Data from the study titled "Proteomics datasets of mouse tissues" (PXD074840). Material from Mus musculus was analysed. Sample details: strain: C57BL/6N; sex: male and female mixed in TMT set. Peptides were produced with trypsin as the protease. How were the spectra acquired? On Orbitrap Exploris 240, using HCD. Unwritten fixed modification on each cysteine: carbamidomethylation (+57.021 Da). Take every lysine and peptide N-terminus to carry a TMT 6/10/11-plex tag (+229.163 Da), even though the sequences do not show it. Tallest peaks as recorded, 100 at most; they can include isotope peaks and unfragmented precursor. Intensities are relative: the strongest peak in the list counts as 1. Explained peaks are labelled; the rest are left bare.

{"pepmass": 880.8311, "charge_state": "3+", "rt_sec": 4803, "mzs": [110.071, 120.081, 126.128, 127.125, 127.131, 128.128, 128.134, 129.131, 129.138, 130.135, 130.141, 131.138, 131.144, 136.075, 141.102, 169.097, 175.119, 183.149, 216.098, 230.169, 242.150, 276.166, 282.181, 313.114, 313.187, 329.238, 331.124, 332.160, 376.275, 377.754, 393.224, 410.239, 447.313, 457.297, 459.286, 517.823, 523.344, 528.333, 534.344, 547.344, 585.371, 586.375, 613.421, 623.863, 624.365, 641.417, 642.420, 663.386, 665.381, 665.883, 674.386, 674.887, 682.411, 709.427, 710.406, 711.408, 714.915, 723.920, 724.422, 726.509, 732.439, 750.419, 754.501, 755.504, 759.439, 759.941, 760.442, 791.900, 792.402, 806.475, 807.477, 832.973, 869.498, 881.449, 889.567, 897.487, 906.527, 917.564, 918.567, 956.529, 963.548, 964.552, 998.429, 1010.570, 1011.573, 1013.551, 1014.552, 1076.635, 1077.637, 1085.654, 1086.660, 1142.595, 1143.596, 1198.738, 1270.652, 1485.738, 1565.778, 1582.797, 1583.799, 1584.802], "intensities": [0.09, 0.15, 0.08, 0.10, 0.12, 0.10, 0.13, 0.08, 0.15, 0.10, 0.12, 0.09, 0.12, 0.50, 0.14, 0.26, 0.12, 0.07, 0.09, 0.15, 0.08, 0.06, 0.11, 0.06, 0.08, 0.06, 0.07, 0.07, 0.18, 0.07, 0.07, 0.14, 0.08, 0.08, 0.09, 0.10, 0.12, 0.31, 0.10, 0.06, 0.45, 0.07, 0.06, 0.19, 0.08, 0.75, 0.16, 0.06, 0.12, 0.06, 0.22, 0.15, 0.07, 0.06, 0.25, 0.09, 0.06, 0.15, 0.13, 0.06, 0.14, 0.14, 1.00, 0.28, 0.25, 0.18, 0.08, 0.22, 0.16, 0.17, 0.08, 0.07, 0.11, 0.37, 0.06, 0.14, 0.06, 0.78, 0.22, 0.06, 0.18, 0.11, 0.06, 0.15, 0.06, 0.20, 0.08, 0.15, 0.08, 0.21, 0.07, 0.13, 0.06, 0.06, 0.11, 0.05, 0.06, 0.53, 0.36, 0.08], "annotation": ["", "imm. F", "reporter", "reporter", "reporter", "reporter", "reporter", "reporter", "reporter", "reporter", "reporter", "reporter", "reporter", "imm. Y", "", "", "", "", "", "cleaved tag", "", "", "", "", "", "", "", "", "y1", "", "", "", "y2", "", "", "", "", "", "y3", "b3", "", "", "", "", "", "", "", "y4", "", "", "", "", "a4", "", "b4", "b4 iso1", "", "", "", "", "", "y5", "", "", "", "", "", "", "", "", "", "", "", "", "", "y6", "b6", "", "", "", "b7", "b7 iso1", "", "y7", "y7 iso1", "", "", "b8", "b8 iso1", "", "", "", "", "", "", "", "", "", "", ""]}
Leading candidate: IFGYPVGIIGNNGVLFSESAK, probability 0.99
PTMs: only the fixed ones
Calculated mass: 2639.4729 Da
Precursor mass error: -0.5 ppm
Bonds covered: 12 of 20
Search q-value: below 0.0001
Source protein: Methylcrotonoyl-CoA carboxylase beta chain, mitochondrial (Mccc2, Q3ULD5)
Taxon: Mus musculus
Likely co-fragmented peptide: VQALIYPALQALDTNVPSQQEGSHFPVLTR (4+, m/z 881.23): y1 175.119, y2 276.166, b2 457.297, b3 528.333, y5 585.371, b4 641.417, y6 732.439, b5 754.501, y7 869.498, b6 917.564, y8 956.529, y9 1013.551, b8 1085.654, y10 1142.595, b9 1198.738, y11 1270.652, y13 1485.738, y14 1582.797